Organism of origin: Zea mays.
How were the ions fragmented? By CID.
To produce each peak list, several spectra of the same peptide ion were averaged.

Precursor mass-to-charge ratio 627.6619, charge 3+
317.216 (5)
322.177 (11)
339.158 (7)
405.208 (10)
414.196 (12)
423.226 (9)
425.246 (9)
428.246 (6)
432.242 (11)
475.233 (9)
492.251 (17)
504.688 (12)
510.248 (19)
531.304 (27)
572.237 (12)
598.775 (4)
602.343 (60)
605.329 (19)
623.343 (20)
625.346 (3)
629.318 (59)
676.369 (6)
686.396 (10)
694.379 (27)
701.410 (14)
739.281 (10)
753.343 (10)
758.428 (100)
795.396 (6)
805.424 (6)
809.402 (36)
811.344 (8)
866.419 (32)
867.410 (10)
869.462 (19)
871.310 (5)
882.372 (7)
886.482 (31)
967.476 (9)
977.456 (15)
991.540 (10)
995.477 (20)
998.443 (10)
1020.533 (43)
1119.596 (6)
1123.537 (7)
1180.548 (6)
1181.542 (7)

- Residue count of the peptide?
  The peptide is 19 residues long.

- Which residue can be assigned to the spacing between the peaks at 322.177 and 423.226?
  The residue mass of threonine (T) is 101.048, which matches the gap of 101.049.

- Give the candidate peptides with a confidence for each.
  AIHTSLADGEQGVAVDAVK
Probability correct: 99%

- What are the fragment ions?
  317.216 = y3, 322.177 = b3, 405.208 = b8(2+), 414.196 = EQGV internal, 423.226 = b4, 432.242 = y4, 492.251 = b5-H2O, 510.248 = b5, 531.304 = y5, 602.343 = y6, 605.329 = b6-H2O, 623.343 = b6, 676.369 = b7-H2O, 694.379 = b7, 701.410 = y7, 758.428 = y8, 809.402 = b8, 866.419 = b9, 867.410 = b9 13C, 869.462 = y9-NH3, 886.482 = y9, 967.476 = a10, 977.456 = b10-H2O, 995.477 = b10, 1123.537 = b11, 1180.548 = b12, 1181.542 = b12 13C

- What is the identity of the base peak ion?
  The ion y8 accounts for m/z 758.428: the last 8 residues (GVAVDAVK), charge 1+.